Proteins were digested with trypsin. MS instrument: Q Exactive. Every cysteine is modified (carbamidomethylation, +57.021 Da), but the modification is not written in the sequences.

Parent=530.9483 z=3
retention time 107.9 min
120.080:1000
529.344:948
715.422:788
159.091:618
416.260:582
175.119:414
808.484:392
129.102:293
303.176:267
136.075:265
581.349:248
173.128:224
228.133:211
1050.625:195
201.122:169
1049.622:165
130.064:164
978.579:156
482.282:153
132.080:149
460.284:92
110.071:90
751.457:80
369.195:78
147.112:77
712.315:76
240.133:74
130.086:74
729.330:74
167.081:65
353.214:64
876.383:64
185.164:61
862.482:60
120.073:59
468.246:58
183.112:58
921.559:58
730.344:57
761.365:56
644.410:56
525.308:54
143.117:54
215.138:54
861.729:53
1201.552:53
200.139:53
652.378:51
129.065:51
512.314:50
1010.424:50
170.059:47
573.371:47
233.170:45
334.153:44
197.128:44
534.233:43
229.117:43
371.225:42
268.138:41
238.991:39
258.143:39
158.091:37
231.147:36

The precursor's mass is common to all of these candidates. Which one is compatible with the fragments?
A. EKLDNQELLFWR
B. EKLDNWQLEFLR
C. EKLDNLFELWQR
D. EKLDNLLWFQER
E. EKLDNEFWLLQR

E. The b and y ions that match come to 3 for A, 3 for B, 4 for C, 3 for D and 9 for E.

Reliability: almost certain, 99%
Explained peaks: 120.080 [F immonium], 158.091 [y(1)-NH3], 159.091 [W immonium], 175.119 [y(1)], 201.122 [internal LD-CO], 229.117 [internal LD], 240.133 [b(2)-H2O], 258.143 [b(2)], 303.176 [y(2)], 334.153 [internal FW], 353.214 [b(3)-H2O], 371.225 [b(3)], 416.260 [y(3)], 468.246 [b(4)-H2O], 512.314 [y(4)-NH3], 529.344 [y(4)], 712.315 [b(6)-NH3], 715.422 [y(5)], 729.330 [b(6)], 862.482 [y(6)]